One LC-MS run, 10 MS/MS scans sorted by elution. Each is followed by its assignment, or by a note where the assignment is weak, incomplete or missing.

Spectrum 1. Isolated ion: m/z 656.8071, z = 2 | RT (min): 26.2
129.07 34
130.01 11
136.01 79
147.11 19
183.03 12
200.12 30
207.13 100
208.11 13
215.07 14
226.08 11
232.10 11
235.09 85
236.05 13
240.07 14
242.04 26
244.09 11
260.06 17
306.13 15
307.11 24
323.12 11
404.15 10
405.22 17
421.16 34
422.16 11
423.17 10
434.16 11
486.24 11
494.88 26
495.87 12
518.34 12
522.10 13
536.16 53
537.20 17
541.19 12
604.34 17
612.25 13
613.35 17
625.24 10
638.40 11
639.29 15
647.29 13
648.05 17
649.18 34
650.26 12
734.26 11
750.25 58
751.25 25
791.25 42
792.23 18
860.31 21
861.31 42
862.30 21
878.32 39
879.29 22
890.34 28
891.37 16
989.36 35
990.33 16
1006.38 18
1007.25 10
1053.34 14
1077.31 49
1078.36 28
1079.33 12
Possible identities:
- AYAQQTLDNC[Carbamidomethyl]K as its M+1 isotope: 99%
Labelled peaks: 207.13 is a2 | 235.09 is b2 | 136.01 is immonium Y | 750.25 is y6 | 536.16 is y4 | 1077.31 is y9 | 861.31 is y7-NH3 | 878.32 is y7 | 989.36 is y8-NH3 | 421.16 is y3 | 129.07 is y1-H2O | 649.18 is y5 | 1078.36 is y9 isotope | 751.25 is y6 isotope | 307.11 is y2 | 879.29 is y7 isotope | 860.31 is y7-H2O | 862.30 is y7-NH3 isotope | 147.11 is y1 | 1006.38 is y8 | 537.20 is y4 isotope | 990.33 is y8-NH3 isotope | 306.13 is b3 | 647.29 is precursor-H2O^2 | 650.26 is y5 isotope | 422.16 is y3 isotope | 434.16 is b4 | 404.15 is y3-NH3 | 1007.25 is y8 isotope

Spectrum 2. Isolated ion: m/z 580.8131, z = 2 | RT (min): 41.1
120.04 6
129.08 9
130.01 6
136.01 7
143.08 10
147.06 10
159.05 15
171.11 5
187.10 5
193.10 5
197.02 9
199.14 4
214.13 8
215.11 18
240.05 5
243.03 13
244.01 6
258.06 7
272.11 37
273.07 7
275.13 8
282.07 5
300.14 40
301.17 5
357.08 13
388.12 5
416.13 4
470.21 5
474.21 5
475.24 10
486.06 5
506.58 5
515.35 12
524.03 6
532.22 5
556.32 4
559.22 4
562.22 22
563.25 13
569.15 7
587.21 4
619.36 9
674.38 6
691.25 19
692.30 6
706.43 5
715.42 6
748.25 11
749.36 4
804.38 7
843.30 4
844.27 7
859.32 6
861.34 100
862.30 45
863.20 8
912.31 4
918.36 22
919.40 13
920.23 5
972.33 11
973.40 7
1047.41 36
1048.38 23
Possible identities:
- IE[Carbamidomethyl]GLESSLQK: 40%
- [Carbamidomethyl]-IEGLESSLQK: 30%
Labelled peaks, assuming the first: 861.34 is y8 | 862.30 is y8 isotope | 300.14 is b2 | 272.11 is a2 | 1047.41 is y9 | 1048.38 is y9 isotope | 562.22 is y5 | 691.25 is y6 | 357.08 is b3 | 515.35 is y9-H2O^2 | 147.06 is y1 | 475.24 is y4 | 129.08 is y1-H2O | 275.13 is y2 | 258.06 is y2-NH3 | 804.38 is y7 | 844.27 is y8-NH3 | 692.30 is y6 isotope | 282.07 is b2-H2O | 470.21 is b4 | 388.12 is y3 | 843.30 is y8-H2O

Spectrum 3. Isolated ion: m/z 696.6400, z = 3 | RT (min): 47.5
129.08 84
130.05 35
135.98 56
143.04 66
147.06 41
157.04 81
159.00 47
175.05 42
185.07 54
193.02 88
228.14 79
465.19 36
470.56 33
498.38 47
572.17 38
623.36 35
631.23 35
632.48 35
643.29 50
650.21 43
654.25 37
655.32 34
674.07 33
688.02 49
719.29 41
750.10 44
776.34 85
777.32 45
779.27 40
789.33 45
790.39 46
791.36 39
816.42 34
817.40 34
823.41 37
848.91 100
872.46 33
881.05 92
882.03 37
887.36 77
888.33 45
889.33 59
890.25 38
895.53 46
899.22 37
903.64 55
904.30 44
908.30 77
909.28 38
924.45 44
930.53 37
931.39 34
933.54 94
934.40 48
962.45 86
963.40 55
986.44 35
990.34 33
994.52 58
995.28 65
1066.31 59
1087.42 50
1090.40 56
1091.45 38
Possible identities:
- AVHC[Carbamidomethyl]WPDEAIEENAGTC[Carbamidomethyl]K as its M+1 isotope: 99%
Labelled peaks: 776.34 is b13^2 | 908.30 is y8 | 143.04 is a2 | 995.28 is b8 | 1066.31 is b9 | 159.00 is immonium W | 650.21 is y6 | 147.06 is y1 | 719.29 is b12^2 | 779.27 is y7 | 909.28 is y8 isotope | 654.25 is b5 | 465.19 is y4

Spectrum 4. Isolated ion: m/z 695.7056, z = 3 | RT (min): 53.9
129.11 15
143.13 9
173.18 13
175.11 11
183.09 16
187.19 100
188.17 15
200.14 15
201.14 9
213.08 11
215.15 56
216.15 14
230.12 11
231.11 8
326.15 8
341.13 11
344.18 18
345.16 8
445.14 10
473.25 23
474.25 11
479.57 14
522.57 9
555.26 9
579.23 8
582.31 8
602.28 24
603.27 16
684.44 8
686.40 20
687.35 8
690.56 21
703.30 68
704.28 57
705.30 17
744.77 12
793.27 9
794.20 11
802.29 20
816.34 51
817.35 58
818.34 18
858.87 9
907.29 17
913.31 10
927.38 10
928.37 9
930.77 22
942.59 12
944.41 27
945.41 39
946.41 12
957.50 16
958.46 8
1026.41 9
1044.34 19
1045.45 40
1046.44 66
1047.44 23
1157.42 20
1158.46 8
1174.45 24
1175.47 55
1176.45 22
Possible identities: no peptide assigned

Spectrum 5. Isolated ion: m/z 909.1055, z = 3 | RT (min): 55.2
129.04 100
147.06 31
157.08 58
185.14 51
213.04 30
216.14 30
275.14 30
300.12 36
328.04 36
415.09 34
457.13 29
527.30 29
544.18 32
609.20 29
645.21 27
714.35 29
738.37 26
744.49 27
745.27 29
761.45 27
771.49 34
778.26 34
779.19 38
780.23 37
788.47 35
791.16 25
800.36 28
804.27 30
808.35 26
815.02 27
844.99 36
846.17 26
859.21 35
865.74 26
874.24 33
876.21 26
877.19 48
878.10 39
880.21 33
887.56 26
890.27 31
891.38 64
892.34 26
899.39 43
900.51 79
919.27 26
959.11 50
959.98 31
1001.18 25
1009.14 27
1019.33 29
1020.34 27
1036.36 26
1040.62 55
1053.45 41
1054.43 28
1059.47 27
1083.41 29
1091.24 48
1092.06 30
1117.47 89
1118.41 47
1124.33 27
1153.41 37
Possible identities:
- SPDDETYVEISKENPEIQDM[Oxidation]IKK as its M+1 isotope: 99%
Labelled peaks: 129.04 is y1-H2O | 1117.47 is y9 | 891.38 is y7 | 157.08 is a2 | 1040.62 is y17^2 | 185.14 is b2 | 959.11 is y16^2 | 1091.24 is y18^2 | 1118.41 is y9 isotope | 844.99 is y14^2 | 300.12 is b3 | 788.47 is y13^2 | 778.26 is y6 | 415.09 is b4 | 544.18 is b5 | 147.06 is y1 | 275.14 is y2 | 804.27 is b14^2 | 745.27 is y12^2 | 645.21 is b6 | 761.45 is y6-NH3 | 892.34 is y7 isotope | 808.35 is b7 | 1036.36 is b9 | 738.37 is b13-H2O^2

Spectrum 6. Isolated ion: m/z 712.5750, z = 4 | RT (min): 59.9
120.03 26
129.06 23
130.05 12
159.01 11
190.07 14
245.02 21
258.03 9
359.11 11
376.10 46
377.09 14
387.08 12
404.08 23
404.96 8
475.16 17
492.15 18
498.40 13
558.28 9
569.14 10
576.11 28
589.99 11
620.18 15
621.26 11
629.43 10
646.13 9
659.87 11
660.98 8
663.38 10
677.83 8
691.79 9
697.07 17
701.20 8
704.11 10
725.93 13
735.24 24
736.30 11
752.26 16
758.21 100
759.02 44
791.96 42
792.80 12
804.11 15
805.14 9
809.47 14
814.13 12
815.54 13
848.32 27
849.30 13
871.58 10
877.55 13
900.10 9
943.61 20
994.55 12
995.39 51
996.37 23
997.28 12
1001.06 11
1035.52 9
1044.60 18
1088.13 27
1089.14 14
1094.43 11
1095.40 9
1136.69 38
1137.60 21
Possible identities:
- [Carbamidomethyl]-C[Carbamidomethyl]WATPSSDSGDKEQFVFIDKGC[Carbamidomethyl]QK: 65%
Labelled peaks: 758.21 is y20^3 | 995.39 is y8 | 376.10 is a2 | 791.96 is y21^3 | 1136.69 is y20^2 | 576.11 is b4 | 848.32 is y7 | 1088.13 is y19^2 | 120.03 is immonium F | 735.24 is y6 | 996.37 is y8 isotope | 404.08 is b2 | 129.06 is y1-H2O | 943.61 is y16^2 | 492.15 is y4 | 1044.60 is y18^2 | 475.16 is b3 | 620.18 is y5 | 498.40 is y8^2 | 877.55 is b15^2 or y23^3 | 849.30 is y7 isotope | 814.13 is y13^2 | 736.30 is y6 isotope | 1001.06 is y17^2 | 1094.43 is y9 | 159.01 is immonium W | 871.58 is y14^2 | 900.10 is y15^2 | 1095.40 is y9 isotope | 258.03 is y2-NH3 | 404.96 is b2 isotope

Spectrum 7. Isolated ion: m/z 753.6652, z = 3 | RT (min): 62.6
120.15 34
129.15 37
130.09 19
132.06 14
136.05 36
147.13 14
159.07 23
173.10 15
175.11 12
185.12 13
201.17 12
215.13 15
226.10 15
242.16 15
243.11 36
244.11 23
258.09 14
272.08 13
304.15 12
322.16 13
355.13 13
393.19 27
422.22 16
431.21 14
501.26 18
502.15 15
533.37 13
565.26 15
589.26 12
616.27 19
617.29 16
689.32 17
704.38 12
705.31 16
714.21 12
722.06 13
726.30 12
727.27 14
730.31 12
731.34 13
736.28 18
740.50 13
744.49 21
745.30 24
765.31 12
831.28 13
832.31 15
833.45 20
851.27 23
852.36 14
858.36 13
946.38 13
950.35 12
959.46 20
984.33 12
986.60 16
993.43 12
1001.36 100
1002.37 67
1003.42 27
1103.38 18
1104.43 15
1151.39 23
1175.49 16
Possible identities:
- QC[Carbamidomethyl]GSC[Carbamidomethyl]WAFSATGSLEGQHFK as its M+1 isotope: 98%
Labelled peaks: 129.15 is y1-H2O | 120.15 is immonium F | 745.30 is y6 | 159.07 is immonium W | 833.45 is y15^2 | 616.27 is y5 | 1103.38 is y10 | 1104.43 is y10 isotope | 431.21 is y3 | 727.27 is y6-H2O | 147.13 is y1 | 740.50 is y14^2 | 272.08 is b2-NH3 | 858.36 is y7 | 984.33 is y9-H2O

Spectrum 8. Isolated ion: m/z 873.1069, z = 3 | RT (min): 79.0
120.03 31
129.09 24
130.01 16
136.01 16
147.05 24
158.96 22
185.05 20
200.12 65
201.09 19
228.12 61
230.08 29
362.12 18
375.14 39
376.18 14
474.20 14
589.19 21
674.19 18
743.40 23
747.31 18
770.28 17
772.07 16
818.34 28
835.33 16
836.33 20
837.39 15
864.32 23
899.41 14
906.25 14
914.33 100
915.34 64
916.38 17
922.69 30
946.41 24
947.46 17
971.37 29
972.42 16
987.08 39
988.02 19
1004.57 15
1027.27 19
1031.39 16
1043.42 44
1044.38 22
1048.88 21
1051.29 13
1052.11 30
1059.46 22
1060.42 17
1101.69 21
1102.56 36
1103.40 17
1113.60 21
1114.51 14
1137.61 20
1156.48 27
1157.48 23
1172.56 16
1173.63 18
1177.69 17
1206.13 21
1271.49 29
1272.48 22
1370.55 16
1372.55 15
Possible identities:
- LASAATEEGDEGLAEILKANDELTR as its M+1 isotope: 99%
Labelled peaks: 987.08 is y18^2 | 922.69 is y17^2 | 818.34 is y7 | 946.41 is y8 | 743.40 is y13^2 | 1059.46 is y9 | 836.33 is y15^2 or b17^2 | 185.05 is b2 | 1137.61 is y21^2 | 747.31 is y6 | 1060.42 is y9 isotope | 947.46 is y8 isotope | 772.07 is y14^2 | 1172.56 is y10 | 835.33 is y24^3 | 1372.55 is y12

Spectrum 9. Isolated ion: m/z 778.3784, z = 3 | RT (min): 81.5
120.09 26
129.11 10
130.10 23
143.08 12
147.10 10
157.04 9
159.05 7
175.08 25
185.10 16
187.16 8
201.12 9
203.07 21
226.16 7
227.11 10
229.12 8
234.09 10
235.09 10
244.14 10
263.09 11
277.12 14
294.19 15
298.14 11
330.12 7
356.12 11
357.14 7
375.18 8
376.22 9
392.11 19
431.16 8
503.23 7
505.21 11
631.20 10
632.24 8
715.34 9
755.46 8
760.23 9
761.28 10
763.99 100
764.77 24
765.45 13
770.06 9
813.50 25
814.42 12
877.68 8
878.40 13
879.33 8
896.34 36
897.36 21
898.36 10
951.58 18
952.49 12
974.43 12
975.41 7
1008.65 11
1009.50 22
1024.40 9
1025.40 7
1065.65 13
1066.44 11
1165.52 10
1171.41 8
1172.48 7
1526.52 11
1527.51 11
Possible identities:
- TTLDFEVPEEFQPGRYEFK as its M+1 isotope: 99%
Labelled peaks: 763.99 is y12^2 | 896.34 is y7 | 120.09 is immonium F | 175.08 is a2 | 813.50 is y13^2 | 130.10 is y1-NH3 | 203.07 is b2 | 897.36 is y7 isotope | 951.58 is y15^2 | 185.10 is b2-H2O | 294.19 is y2 | 277.12 is y2-NH3 | 1065.65 is y17^2 | 1526.52 is y12 | 298.14 is b3-H2O | 1527.51 is y12 isotope | 129.11 is y1-H2O | 147.10 is y1 | 715.34 is y11^2 | 1024.40 is y8 | 877.68 is y14^2 | 431.16 is b4 | 1171.41 is y9 | 1025.40 is y8 isotope

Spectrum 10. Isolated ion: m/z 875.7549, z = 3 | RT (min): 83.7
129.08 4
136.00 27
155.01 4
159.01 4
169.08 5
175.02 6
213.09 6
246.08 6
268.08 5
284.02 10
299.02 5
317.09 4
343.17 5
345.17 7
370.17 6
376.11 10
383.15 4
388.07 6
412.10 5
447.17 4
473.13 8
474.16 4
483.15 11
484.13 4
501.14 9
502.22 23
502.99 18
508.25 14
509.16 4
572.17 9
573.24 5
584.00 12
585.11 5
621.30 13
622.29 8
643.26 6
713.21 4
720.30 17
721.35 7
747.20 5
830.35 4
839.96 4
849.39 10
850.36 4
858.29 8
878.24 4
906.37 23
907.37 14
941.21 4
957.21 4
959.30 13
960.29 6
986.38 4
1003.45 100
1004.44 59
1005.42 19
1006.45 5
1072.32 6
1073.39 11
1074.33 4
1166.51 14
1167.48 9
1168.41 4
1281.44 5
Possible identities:
- ASN[Deamidated]GGLPDYPVAGGSDYPGEVLYVAR: 95%
Labelled peaks: 1003.45 is y9 | 1004.44 is y9 isotope | 136.00 is immonium Y | 906.37 is y8 | 502.22 is y9^2 | 720.30 is y6 | 508.25 is y4 | 1166.51 is y10 | 907.37 is y8 isotope | 621.30 is y5 | 584.00 is y10^2 | 483.15 is b6-H2O | 849.39 is y7 | 501.14 is b6 | 572.17 is b12^2 | 1167.48 is y10 isotope | 473.13 is a6 | 858.29 is b9-H2O | 345.17 is y3 | 388.07 is b5 | 175.02 is y1 | 1072.32 is b11 | 1281.44 is y11 | 509.16 is y4 isotope | 159.01 is b2 | 850.36 is y7 isotope

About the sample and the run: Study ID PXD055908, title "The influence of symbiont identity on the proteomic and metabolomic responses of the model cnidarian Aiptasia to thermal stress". Sample: Exaiptasia diaphana. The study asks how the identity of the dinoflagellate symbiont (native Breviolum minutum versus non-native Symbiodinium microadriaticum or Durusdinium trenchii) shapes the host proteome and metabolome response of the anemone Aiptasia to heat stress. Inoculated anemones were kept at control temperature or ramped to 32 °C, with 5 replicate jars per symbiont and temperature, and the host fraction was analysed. The sample: material: host tissue fraction (symbionts removed). Protein cleavage by trypsin. Recorded with HCD fragmentation (instrument: Orbitrap Fusion Lumos). Expect fragment mass errors of up to 0.5 m/z.